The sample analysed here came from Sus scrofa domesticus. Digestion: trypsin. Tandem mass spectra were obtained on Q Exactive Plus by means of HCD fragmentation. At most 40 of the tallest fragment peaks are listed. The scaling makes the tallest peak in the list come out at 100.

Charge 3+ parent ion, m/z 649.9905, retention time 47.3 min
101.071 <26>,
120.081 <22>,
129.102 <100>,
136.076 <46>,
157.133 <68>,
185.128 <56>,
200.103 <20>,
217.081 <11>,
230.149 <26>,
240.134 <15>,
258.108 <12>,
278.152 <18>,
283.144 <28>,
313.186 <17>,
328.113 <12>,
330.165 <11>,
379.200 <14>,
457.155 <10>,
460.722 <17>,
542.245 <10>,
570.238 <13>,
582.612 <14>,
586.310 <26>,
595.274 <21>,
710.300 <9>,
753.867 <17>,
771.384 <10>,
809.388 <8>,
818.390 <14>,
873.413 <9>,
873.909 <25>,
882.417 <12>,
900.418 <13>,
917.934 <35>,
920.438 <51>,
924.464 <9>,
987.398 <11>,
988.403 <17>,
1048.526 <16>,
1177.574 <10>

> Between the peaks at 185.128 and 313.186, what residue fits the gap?
Spacing 128.058 -> glutamine (Q), residue mass 128.059.

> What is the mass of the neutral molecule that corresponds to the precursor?
Neutral mass = 3 × (m/z − 1.00728) = 1946.950 Da.

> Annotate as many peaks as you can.
immonium Q: 101.07
a2+: 157.13
b2+: 185.13
int AQ: 200.10
int ES: 217.08
int TK: 230.15
int QE: 258.11
y2+: 278.15
b3+: 313.19
int SEI: 330.17
y3+: 379.20
y8++: 460.72
int PIDSE: 542.25
y5+: 595.27
y6+: 710.30
y13++: 753.87
b7+: 771.38
y14-H2O++: 809.39
y14++: 818.39
y15-H2O++: 873.41
y15-NH3++: 873.91
y15++: 882.42
b8+: 900.42
y16++: 917.93
y8+: 920.44
y9+: 1048.53
y10+: 1177.57

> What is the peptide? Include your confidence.
IAQESEIEKPIDSETKM
Estimated probability: 99%